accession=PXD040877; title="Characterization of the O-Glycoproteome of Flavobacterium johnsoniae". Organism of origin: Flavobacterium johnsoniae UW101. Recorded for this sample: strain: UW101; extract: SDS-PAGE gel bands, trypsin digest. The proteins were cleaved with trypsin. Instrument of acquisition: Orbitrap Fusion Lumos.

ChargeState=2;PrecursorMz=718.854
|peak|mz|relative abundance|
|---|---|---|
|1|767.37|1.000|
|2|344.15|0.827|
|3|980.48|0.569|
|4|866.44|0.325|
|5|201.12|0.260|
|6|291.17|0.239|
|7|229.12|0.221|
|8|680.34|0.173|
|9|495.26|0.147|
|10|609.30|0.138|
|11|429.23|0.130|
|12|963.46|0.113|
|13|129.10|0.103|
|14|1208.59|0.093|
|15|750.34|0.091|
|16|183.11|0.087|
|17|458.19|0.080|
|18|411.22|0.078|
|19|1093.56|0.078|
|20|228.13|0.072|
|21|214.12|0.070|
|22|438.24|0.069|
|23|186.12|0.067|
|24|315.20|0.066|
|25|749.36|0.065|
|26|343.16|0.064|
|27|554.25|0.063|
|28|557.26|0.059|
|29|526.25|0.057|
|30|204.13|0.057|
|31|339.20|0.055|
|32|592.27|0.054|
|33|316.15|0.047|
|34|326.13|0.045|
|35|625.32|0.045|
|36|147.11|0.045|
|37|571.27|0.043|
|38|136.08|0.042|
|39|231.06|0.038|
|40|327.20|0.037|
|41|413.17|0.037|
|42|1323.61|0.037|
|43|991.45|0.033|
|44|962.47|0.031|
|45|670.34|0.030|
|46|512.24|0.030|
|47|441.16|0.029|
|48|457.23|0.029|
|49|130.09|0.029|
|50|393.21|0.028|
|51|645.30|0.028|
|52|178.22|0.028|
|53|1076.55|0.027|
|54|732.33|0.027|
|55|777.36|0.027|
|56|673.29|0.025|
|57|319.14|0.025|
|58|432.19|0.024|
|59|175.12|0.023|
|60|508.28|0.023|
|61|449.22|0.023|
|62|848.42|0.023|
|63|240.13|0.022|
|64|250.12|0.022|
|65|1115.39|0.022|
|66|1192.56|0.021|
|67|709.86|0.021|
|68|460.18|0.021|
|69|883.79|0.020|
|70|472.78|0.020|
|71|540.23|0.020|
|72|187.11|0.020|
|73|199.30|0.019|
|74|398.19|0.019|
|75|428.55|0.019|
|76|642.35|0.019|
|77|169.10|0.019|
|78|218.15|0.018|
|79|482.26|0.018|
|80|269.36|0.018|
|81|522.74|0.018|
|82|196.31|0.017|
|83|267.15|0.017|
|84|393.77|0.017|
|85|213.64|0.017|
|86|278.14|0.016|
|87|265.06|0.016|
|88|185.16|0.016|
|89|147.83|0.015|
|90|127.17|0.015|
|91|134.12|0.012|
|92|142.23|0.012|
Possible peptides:
1. LDDINVSANGFSGK, probability 99%
Mods: none; Molecular formula: C61H97N17O23; Explained intensity: 80%; Bonds covered: 13 of 13; Protein match: Hypothetical lipoprotein (Fjoh_2753, A5FG88); Position in protein: 106-119; Organism: Flavobacterium johnsoniae; Residues whose order the peaks leave open: none
What each peak is: 129.10 -> y1-H2O; 130.09 -> y1-NH3; 147.11 -> y1; 186.12 -> y2-H2O; 187.11 -> y2-NH3; 201.12 -> a2; 204.13 -> y2; 214.12 -> internal-NV; 228.13 -> internal-IN; 229.12 -> b2; 231.06 -> internal-DD; 291.17 -> y3; 316.15 -> a3; 319.14 -> internal-NGF; 326.13 -> b3-H2O; 327.20 -> internal-INV; 343.16 -> internal-DIN; 344.15 -> b3; 429.23 -> a4; 438.24 -> y4; 457.23 -> b4; 458.19 -> internal-DDIN; 495.26 -> y5; 554.25 -> b5-NH3; 571.27 -> b5; 592.27 -> y6-NH3; 609.30 -> y6; 642.35 -> a6; 670.34 -> b6; 680.34 -> y7; 749.36 -> y8-H2O; 750.34 -> y8-NH3; 767.37 -> y8; 848.42 -> y9-H2O; 866.44 -> y9; 962.47 -> y10-H2O; 963.46 -> y10-NH3; 980.48 -> y10; 1093.56 -> y11; 1208.59 -> y12; 1323.61 -> y13